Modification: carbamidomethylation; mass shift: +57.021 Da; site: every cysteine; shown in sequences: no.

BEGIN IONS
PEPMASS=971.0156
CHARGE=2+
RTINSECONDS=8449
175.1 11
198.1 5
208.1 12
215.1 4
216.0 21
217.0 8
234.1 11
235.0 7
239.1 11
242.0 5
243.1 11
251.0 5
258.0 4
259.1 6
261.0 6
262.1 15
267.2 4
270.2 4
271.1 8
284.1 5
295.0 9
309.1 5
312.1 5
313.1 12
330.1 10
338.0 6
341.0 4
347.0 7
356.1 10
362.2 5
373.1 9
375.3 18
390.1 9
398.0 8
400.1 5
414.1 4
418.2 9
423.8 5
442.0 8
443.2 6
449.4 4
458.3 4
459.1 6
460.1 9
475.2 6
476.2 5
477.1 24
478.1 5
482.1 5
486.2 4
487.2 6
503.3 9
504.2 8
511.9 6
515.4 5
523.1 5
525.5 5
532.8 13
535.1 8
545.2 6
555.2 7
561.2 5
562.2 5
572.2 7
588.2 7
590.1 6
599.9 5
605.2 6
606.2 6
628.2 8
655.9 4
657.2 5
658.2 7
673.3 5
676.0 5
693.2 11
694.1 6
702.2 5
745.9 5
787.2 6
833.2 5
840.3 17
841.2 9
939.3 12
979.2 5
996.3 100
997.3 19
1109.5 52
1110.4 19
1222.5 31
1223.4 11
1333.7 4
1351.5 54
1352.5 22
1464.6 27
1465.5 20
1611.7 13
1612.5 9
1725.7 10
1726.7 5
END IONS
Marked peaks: 175.1: y1, 390.1: y3, 606.2: y5, 693.2: y6, 840.3: y7, 939.3: y8, 996.3: y9, 1109.5: y10, 555.2: y10^2+, 1222.5: y11, 1351.5: y12, 1611.7: y14, 1725.7: y15, 216.0: b2, 330.1: b3, 590.1: b5, 258.0: y2-18, 259.1: y2-17, 373.1: y3-17, 588.2: y5-18, 198.1: b2-18, 312.1: b3-18, 313.1: b3-17, 572.2: b5-18, 702.2: b6-17, 460.1: b4-17 or y4-17, 477.1: y4 or b4, 1464.6: y13 or b13, 841.2: y7 isotope, 997.3: y9 isotope, 1110.4: y10 isotope, 1223.4: y11 isotope, 1352.5: y12 isotope, 1612.5: y14 isotope, 1726.7: y15 isotope
Peptide candidates:
1. SKNFLELLGVFSESNTR	0.99
Molecular formula: C86H137N23O28
Calculated monoisotopic mass: 1940.0003 Da
Precursor mass error: +8.4 ppm
Share of listed intensity explained: 57%
Protein match: Putative major head protein (ORF122, F1D1E5)
Protein positions: 22-38
Observed mass: 1940.017 Da

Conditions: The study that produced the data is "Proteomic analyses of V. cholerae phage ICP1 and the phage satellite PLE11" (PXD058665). Species listed for the study: Vibrio cholerae O1 biovar El Tor str. N16961 and Vibrio phage ICP1_2006_E. Sample details: strain: ICP1_2006_Dha_E deltaCRISPR deltacas2-3; material: purified ICP1 virions; genotype: PLE-negative host; treatment: infection with ICP1_2006_Dha_E deltaCRISPR deltacas2-3 at MOI 2.5. Protein digestion was performed with trypsin. Instrument: Orbitrap Fusion Lumos; fragmentation: HCD. Fragments were measured at unit resolution, so match them within 0.5 m/z.